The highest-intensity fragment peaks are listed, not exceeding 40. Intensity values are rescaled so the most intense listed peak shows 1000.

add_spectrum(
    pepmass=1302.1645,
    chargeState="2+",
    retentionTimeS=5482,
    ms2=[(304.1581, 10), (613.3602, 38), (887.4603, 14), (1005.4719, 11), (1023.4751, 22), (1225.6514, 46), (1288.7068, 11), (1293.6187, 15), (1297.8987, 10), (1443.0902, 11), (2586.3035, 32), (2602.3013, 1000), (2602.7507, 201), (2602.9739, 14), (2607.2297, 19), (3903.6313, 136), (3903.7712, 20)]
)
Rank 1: LLSGFMADTSPLGSPPNSFAPLVER [low]
Precursor neutral mass: 2602.314 Da
Assigned peaks: 304.1581 y2, 613.3602 y5, 1005.4719 b10-18, 1023.4751 b10

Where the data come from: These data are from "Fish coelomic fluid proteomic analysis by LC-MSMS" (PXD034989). Digestion of the proteins employed trypsin. Which instrument? timsTOF Pro.